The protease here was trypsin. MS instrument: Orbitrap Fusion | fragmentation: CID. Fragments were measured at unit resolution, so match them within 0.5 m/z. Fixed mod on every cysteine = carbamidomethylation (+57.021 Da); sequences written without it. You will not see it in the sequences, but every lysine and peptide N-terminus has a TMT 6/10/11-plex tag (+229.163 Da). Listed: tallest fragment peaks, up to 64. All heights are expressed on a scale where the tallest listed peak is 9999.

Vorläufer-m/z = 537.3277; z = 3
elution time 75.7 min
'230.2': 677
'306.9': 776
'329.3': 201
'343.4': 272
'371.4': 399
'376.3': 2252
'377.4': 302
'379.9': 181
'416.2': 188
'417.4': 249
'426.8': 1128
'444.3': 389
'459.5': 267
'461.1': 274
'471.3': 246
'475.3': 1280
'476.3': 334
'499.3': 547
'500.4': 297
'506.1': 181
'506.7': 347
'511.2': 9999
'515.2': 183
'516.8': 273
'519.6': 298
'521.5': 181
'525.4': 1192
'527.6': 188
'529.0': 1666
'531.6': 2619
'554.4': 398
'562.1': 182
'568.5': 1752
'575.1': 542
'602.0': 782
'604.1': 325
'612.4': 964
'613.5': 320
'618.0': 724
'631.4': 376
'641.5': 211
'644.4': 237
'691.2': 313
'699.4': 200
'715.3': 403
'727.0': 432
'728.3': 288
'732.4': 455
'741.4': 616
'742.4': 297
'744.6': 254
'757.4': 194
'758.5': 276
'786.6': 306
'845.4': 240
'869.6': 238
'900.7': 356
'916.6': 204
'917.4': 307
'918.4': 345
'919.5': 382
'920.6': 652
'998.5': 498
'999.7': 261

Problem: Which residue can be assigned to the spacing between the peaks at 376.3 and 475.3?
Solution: They sit 99.0 apart, and that matches valine (V) (residue mass 99.1).

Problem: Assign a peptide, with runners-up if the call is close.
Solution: VAVLEQEHVK (prob. 99%)

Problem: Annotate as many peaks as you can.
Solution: 329.3 is b1, 376.3 is y1, 377.4 is y1 isotope, 475.3 is y2, 476.3 is y2 isotope, 499.3 is b3, 531.6 is precursor-H2O+++, 568.5 is b8++, 612.4 is y3 or b4, 618.0 is b9++, 641.5 is y9++